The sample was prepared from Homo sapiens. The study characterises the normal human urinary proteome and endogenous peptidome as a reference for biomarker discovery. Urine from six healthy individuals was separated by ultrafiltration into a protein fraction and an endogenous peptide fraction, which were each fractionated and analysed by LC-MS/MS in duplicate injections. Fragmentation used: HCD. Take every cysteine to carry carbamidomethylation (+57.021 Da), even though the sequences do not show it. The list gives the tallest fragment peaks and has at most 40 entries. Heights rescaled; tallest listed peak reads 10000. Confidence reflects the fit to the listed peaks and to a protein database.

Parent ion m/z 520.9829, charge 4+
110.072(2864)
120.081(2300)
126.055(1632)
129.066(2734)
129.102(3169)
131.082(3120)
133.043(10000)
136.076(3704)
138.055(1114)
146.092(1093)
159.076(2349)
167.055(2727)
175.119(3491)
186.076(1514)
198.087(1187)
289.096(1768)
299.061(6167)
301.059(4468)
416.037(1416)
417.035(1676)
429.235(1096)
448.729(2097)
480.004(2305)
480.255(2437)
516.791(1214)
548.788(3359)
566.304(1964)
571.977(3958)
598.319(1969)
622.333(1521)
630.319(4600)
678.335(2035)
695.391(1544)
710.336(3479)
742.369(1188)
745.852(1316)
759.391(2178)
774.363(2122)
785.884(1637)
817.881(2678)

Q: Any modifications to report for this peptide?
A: Yes, it is modified: oxidation on M17.

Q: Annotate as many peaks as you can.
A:
175.12  y1 +R
622.33  y5
759.39  y6 +H
448.73  y7++ +H
548.79  y9++ +SL
630.32  y10++ +Y
710.34  y11++ +C
745.85  y12++ +A
774.36  y13++ +G
817.88  y14++ +S
129.07  b2 +AG
289.10  b3 +C
695.39  y6-CH4SO
742.37  y6-NH3
516.79  y9-CH4SO++
598.32  y10-CH4SO++
678.34  y11-CH4SO++
785.88  y14-CH4SO++
110.07  Imm-H
133.04  Imm-C(cam)
136.08  Imm-Y

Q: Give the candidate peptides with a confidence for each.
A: AGCSASGACYSLHHATM(+15.99)KR
Match probability: 99%
Not ruled out: -

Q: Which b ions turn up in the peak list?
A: b2 and b3.